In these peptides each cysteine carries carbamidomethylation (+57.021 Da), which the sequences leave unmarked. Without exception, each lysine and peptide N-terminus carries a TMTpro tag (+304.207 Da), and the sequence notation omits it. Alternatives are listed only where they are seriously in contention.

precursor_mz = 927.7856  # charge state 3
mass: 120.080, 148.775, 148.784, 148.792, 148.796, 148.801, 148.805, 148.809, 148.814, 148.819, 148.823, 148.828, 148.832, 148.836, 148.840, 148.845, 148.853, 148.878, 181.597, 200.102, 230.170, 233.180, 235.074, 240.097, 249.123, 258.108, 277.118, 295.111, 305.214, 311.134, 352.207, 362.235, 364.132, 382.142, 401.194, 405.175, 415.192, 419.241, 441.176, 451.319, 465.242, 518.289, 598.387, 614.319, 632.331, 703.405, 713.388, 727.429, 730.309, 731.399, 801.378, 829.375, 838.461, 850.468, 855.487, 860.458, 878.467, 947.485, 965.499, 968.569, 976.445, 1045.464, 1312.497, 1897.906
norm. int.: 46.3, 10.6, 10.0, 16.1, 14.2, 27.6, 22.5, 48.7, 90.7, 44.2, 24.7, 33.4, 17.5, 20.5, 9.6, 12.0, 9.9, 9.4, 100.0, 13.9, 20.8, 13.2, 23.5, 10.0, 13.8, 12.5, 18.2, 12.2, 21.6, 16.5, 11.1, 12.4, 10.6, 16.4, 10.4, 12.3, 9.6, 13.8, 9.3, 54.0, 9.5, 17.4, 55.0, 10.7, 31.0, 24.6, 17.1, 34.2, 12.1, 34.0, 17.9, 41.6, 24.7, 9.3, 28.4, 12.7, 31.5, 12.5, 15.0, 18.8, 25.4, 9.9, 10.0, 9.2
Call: GSS(+79.97)NVFSM(+15.99)FEQAQIQEFK [toss-up] or GS(+79.97)SNVFSM(+15.99)FEQAQIQEFK [long shot]
The peaks do not settle the modification site.
Taxon: Mus musculus
Marked peaks (first sequence):
ion	m/z
y1	451.319
y2	598.387
y3	727.429
y4	855.487
y5	968.569
b1	362.235
b4	730.309
b5	829.375
b6	976.445
y4-NH3	838.461
y4-H2O++	419.241
b3-H3PO4	518.289
b4-H3PO4	632.331
b5-H3PO4	731.399
b6-H3PO4	878.467
b7-H3PO4	965.499
b7-H2O	1045.464
a5	801.378
int(FSM(+15.99)-H2O)	364.132
int(FSM(+15.99))	382.142
int(FEQ)	405.175
Imm-F	120.080
cleaved tag	305.214

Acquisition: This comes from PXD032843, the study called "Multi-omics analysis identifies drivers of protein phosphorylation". Taxonomy: Mus musculus. Experimental condition: strain: Collaborative Cross strains (mixed in multiplex); material: heart; treatment: fasted 6 hours; extract: Fe-NTA phosphopeptide enrichment; multiplexed samples: male and female mice of 58 Collaborative Cross strains plus pooled reference. Digestion was done with trypsin. Fragmentation was carried out by HCD.